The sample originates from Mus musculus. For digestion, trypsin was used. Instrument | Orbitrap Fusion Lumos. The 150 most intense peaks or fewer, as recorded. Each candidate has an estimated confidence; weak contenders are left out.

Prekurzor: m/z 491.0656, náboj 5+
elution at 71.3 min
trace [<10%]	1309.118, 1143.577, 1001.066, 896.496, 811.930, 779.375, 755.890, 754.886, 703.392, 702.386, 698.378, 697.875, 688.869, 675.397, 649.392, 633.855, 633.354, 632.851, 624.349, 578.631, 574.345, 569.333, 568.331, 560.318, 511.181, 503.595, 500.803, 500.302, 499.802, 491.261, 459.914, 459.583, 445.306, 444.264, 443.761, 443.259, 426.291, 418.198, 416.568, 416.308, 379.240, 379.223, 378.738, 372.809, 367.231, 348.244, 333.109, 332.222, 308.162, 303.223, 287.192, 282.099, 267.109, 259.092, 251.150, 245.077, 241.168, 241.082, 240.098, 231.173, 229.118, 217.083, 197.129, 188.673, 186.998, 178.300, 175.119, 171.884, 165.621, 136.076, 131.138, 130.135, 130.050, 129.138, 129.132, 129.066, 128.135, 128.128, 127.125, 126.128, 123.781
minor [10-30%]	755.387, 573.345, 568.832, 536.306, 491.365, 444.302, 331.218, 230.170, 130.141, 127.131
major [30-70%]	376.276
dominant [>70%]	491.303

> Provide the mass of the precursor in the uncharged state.
2450.292 Da, the result of (m/z minus 1.00728) times 5.

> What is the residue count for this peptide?
The peptide has 16 residues.

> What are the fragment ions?
376.276,y1+ +K[+229.1629]
378.738,y4++ +SHR
443.259,y5++ +E
499.802,y6++ +L
568.331,y7++ +H
379.223,y7+++
632.851,y8++ +E
754.886,y10++ +DE
503.595,y10+++
331.218,b1+ +[+229.1629]-T
444.302,b2+ +I
573.345,b3+ +E
702.386,b4+ +E
426.291,b2-H2O+
303.223,a1+
416.308,a2+
217.083,int ES
229.118,int LD
241.082,int EE-H2O
245.077,int DE
251.150,int HL
259.092,int EE
267.109,int EH
511.181,int DEEH
230.170,cleaved tag
126.128,reporter ion
127.125,reporter ion
127.131,reporter ion
128.128,reporter ion
128.135,reporter ion
129.132,reporter ion
129.138,reporter ion
130.135,reporter ion
130.141,reporter ion
131.138,reporter ion
231.173,cleaved tag isotope
332.222,b1+ isotope
379.240,y4++ isotope
443.761,y5++ isotope
444.264,y5++ 2nd isotope
445.306,b2+ isotope
500.302,y6++ isotope
500.803,y6++ 2nd isotope
574.345,b3+ isotope
633.354,y8++ isotope
633.855,y8++ 2nd isotope

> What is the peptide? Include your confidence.
[+229.1629]-TIEEQLDEEHLESHRK[+229.1629]
Confidence in the match: confident, 99%

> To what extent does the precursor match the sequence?
+4.4 ppm, based on a calculated m/z of 491.0634.

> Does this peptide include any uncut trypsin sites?
Count: 1. Location: after R15.

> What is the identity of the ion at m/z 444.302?
m/z 444.302: b2+, the first 2 residues (TI), charge 1+.